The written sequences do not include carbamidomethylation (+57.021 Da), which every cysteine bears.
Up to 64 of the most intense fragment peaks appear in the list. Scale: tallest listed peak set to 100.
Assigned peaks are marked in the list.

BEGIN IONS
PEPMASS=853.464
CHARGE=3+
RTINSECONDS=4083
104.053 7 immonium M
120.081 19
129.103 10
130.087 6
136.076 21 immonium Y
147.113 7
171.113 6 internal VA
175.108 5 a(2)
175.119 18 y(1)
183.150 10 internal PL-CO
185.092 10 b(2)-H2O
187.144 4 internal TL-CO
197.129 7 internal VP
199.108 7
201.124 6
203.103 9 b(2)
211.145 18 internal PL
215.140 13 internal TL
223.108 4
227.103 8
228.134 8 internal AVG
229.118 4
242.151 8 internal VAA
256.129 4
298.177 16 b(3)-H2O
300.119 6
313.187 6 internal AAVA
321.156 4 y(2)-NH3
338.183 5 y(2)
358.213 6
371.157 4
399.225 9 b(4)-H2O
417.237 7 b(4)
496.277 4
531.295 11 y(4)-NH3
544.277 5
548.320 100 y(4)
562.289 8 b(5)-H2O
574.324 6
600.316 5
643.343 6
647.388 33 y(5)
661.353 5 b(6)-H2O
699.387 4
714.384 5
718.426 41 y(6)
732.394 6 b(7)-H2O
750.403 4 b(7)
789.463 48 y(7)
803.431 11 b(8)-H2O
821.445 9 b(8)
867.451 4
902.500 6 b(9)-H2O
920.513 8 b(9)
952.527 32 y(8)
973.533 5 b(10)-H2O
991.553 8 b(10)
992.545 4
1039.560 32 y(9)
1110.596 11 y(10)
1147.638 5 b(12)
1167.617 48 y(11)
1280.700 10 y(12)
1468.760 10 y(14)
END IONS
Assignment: TTLTYVAAVAVGMLGASYAAVPLYR
Posterior probability: 99%
Calculated monoisotopic mass: 2557.3614 Da | Bonds covered: 19 of 24 | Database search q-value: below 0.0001 | Precursor neutral mass: 2557.370 Da

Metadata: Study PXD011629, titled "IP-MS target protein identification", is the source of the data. Sample conditions: material: SDS-PAGE gel band of immunoprecipitate; treatment: immunoprecipitation with monoclonal antibody; extract: antibody pull-down, in-gel digest. Protease used: trypsin. Spectra were acquired by HCD fragmentation.